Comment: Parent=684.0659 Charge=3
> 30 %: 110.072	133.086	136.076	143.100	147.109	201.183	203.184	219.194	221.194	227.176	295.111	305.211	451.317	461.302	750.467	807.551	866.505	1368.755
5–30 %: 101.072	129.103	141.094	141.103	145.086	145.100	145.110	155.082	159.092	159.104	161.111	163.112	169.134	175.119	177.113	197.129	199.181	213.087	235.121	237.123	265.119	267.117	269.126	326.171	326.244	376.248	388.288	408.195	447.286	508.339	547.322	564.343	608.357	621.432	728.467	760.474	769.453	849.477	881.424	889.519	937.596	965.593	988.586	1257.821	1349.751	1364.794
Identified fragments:
* 451.317 = y1+
* 769.453 = y4+
* 866.505 = y5+
* 564.343 = b2+
* 760.474 = b4+
* 849.477 = y5-NH3+
* 547.322 = b2-NH3+
* 305.211 = whole tag
Rank 1: MK[+304.2054]PVPDLVPGNFK[+304.2054] (prob. 75%)
Neutral mass: 2049.176 Da

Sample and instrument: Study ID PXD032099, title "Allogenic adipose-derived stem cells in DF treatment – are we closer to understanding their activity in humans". Sample organism: Homo sapiens. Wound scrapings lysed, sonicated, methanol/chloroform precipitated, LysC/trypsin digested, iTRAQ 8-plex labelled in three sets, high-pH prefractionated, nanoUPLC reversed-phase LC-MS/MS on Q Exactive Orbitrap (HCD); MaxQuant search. Conditions of this sample: material: wound scraping; clinical group: neuropathic diabetic foot ulcer. Proteins were cut into peptides with trypsin. The instrument used was Q Exactive. The software merged each recognised isotope cluster into one peak at charge 1.